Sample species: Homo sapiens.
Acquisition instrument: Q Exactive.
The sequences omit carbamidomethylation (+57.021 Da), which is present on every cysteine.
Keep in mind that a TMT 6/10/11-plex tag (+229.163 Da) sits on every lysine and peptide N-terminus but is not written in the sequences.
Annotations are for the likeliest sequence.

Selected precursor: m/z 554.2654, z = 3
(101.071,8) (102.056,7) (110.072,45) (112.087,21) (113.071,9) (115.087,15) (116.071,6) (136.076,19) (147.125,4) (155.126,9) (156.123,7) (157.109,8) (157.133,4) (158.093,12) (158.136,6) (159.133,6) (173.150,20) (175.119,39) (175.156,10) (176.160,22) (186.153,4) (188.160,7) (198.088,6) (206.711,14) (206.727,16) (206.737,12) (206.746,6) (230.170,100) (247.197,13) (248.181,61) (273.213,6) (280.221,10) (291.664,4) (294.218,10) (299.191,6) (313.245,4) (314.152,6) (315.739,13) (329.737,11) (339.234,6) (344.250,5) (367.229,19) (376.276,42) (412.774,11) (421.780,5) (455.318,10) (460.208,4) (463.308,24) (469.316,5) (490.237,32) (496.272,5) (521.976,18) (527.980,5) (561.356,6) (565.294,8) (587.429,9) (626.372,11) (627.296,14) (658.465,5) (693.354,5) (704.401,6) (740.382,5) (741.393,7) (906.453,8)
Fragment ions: none made
Sequence: unidentified